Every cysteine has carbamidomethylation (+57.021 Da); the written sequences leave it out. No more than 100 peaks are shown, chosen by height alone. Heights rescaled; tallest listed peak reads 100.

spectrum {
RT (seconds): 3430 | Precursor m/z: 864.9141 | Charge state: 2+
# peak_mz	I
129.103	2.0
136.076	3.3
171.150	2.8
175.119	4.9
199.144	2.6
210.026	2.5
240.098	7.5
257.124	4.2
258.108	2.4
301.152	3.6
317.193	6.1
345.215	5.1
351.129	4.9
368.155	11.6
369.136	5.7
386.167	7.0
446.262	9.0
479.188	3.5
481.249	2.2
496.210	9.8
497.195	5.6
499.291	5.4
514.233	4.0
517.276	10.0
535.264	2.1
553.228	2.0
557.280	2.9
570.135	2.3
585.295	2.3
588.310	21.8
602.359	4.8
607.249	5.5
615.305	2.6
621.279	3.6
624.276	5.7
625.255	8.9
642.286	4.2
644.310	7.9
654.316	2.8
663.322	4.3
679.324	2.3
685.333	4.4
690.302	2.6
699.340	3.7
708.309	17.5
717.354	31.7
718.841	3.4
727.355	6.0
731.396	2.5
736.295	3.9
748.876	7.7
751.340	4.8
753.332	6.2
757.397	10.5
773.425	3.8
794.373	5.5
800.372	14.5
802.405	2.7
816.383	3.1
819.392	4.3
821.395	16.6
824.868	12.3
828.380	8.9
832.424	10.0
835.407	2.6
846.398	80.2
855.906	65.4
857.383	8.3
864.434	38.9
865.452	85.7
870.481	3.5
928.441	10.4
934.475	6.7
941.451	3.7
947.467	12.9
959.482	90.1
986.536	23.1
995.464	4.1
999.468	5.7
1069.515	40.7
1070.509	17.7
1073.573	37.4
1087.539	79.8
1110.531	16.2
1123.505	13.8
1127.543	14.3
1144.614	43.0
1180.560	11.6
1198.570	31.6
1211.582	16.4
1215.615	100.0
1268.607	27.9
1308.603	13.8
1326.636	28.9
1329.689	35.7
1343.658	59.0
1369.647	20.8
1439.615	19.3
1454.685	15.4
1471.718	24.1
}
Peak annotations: 175.119 -> y1 +R; 317.193 -> y3 +AA; 517.276 -> y5 +AE; 588.310 -> y6 +A; 717.354 -> y7 +E; 846.398 -> y8 +E; 959.482 -> y9 +L; 1087.539 -> y10 +Q; 1343.658 -> y12 +QQ; 1471.718 -> y13 +Q; 258.108 -> b2 +QE; 386.167 -> b3 +Q; 642.286 -> b5 +QQ; 699.340 -> y7-H2O; 828.380 -> y8-H2O; 535.264 -> y10-H2O 2+; 1198.570 -> y11-NH3; 1326.636 -> y12-NH3; 663.322 -> y12-H2O 2+; 1454.685 -> y13-NH3; 727.355 -> y13-H2O 2+; 240.098 -> b2-H2O; 368.155 -> b3-H2O; 624.276 -> b5-H2O; 625.255 -> b5-NH3; 1123.505 -> b9-H2O; 855.906 -> precursor-H2O 2+; 257.124 -> int(QQ)
Peptide: QEQQQQLEEAAEAAR
Chance of being right: 0.99
Mods: none
Elemental formula: C69H113N23O29
Precursor mass error: +3.6 ppm
Bond coverage: 10 of 14
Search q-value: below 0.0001
Protein: Uncharacterized protein (BN1205_057920, B9QJ77)
Residues: 232-246
Protein's organism: Toxoplasma gondii

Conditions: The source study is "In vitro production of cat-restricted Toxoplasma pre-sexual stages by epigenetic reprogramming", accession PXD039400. The study covers Homo sapiens and Toxoplasma gondii RH. For digestion, trypsin was used. Data acquired on Q Exactive HF.